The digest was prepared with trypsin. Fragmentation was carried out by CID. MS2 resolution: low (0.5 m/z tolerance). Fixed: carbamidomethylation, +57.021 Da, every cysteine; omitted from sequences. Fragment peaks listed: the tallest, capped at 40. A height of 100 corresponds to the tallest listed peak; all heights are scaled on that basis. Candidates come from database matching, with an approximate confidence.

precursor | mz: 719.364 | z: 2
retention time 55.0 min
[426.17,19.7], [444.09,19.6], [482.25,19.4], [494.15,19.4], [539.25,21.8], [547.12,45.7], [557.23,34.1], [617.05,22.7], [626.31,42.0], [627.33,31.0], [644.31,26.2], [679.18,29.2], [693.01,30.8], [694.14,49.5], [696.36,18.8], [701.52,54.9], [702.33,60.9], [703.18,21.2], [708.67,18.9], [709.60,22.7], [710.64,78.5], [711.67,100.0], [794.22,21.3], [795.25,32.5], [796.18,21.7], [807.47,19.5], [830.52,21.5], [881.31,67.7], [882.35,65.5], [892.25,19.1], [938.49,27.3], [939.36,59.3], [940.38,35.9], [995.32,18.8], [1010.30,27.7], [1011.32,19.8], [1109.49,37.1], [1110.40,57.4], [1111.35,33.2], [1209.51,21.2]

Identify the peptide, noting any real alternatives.
* ASGIDLSDANTVFK: 99%

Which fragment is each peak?
494.15	y4
679.18	y6 +AN
794.22	y7 +D
881.31	y8 +S
1109.49	y10 +DL
444.09	b5
557.23	b6 +L
644.31	b7 +S
426.17	b5-18
539.25	b6-18
626.31	b7-18
710.64	precursor-18^2

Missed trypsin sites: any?
There are none.